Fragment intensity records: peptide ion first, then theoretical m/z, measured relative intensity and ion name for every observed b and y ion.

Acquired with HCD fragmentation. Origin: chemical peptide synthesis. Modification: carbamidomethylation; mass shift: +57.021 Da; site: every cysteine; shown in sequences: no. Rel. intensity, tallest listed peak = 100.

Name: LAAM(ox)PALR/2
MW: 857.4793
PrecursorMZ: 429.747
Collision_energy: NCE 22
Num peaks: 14
175.119 4 y1
185.128 48 b2
228.650 1 y4^2
256.166 20 b3
288.203 2 y2
302.168 11 y5^2
337.686 53 y6^2
359.240 1 y3
373.205 21 y7^2
403.201 22 b4
456.293 100 y4
603.328 16 y5
674.365 48 y6
745.403 20 y7

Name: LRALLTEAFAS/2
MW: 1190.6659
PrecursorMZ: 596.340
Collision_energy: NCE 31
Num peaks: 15
106.050 9 y1
177.087 22 y2
324.155 3 y3
334.726 3 b6^2
399.248 15 b7^2
434.766 21 b8^2
454.314 3 b4
508.300 4 b9^2
543.819 2 b10^2
567.398 9 b5
668.445 6 b6
797.488 33 b7
868.525 100 b8
1015.594 41 b9
1086.631 3 b10

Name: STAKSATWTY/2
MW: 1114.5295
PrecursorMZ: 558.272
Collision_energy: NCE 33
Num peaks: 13
182.081 100 y1
189.087 15 b2
283.129 76 y2
388.219 11 b4
417.211 3 b8^2
469.208 2 y3
475.251 9 b5
546.288 18 b6
647.336 34 b7
833.415 27 b8
856.420 3 y7
927.457 8 y8
934.463 8 b9